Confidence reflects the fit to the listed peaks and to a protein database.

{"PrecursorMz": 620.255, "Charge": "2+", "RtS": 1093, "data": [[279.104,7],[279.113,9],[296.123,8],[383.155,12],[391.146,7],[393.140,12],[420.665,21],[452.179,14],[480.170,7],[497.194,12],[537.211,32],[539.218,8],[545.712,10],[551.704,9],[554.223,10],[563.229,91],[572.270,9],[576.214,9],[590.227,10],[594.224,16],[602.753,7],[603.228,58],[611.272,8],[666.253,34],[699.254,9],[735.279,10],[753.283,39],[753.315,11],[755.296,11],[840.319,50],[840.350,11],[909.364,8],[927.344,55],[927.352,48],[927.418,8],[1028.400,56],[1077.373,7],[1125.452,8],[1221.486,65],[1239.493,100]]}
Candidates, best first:
1. NPTSSSEFY[+79.9663]K 99%
Mods: phosphorylation on Y9
Cleavages seen: 7 of 9
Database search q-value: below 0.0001
Species: Homo sapiens
Residues the ladder does not order: F8-K10
Peak identities: [(537.21, "y3"), (666.25, "y4"), (753.28, "y5"), (840.32, "y6"), (420.67, "y6²⁺"), (927.35, "y7"), (1028.40, "y8"), (1125.45, "y9"), (563.23, "y9²⁺"), (735.28, "y5-H2O"), (554.22, "y9-H2O²⁺"), (296.12, "b3-NH3"), (383.16, "b4-NH3"), (1239.49, "precursor"), (391.15, "int(SSSE)")]

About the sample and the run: In terms of species, the sample is from Homo sapiens. Conditions of this sample: strain: HEK293T; material: cell lysate; extract: TiO2 phosphopeptide enrichment. Enzyme used for proteolysis: trypsin.